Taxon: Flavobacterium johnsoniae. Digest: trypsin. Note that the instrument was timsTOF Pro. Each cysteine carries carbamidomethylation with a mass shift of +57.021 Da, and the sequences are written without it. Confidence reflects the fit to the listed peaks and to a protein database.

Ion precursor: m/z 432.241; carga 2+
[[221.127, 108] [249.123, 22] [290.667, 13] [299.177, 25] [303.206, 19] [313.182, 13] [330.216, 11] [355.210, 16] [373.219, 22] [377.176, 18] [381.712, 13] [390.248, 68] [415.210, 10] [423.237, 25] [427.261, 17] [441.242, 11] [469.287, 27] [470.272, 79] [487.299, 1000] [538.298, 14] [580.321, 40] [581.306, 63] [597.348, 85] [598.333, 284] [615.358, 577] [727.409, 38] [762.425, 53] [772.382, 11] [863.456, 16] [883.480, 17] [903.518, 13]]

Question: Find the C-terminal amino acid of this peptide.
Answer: Arginine, written R.

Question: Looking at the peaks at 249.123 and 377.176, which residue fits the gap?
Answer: gap=128.053; residue=glutamine (Q); residue mass=128.059

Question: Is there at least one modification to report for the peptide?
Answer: Nope.

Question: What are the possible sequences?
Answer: TFQPSKR
Confidence: 99%
Other possibilities: none close

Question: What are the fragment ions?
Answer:
221.13,a2
249.12,b2
299.18,y5-H2O++
373.22,y3-NH3
377.18,b3
381.71,y6++
390.25,y3
423.24,parent-H2O++
441.24,internal QPSK
469.29,y4-H2O
470.27,y4-NH3
487.30,y4
597.35,y5-H2O
598.33,y5-NH3
615.36,y5
762.43,y6